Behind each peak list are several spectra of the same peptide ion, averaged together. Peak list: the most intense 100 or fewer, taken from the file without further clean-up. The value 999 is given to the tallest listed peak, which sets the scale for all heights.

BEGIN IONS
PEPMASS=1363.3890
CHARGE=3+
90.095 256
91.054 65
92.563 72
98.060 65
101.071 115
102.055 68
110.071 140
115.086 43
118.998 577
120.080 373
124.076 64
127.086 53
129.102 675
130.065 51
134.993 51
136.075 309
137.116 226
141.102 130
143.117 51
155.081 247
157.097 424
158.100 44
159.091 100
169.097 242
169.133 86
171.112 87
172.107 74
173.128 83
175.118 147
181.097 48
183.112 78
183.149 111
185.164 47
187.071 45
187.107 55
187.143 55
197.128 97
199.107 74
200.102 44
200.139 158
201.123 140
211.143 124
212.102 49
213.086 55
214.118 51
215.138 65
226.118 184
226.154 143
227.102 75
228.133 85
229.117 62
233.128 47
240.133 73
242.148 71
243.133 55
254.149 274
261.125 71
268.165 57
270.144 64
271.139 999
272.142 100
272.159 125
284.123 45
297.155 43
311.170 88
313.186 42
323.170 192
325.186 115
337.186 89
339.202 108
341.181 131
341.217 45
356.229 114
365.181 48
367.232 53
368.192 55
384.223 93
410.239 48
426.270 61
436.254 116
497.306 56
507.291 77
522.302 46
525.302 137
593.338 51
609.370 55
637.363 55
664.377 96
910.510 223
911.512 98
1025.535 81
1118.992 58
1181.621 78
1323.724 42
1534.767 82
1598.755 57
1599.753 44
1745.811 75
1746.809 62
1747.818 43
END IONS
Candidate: GVNLPGVSIALPALAEKDKQDLIFGCEQGVDFVAASFIR (strong, 90%)
Theoretical neutral mass: 4087.1452 Da
Taxon: Escherichia coli
Interpreted peaks: 175.118 [y1], 522.302 [y4], 593.338 [y5], 664.377 [y6], 910.510 [y8], 1025.535 [y9], 1181.621 [y11], 1598.755 [y15], 1745.811 [y16], 157.097 [b2], 271.139 [b3], 384.223 [b4], 637.363 [b7], 129.102 [a2], 356.229 [a4], 609.370 [a7], 242.148 [int(VAA)], 254.149 [int(PGV)], 268.165 [int(LPG)], 272.159 [int(SIA)], 325.186 [int(NLP)], 341.181 [int(PGVS)], 367.232 [int(LPGV)], 525.302 [int(PGVSIA)], 101.071 [immonium Q], 102.055 [immonium E], 120.080 [immonium F], 158.100 [b2 isotope], 272.142 [b3 isotope], 911.512 [y8 isotope], 1599.753 [y15 isotope], 1746.809 [y16 isotope], 1747.818 [y16 2nd isotope]

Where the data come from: Species: Escherichia coli. Spectra were acquired by HCD fragmentation.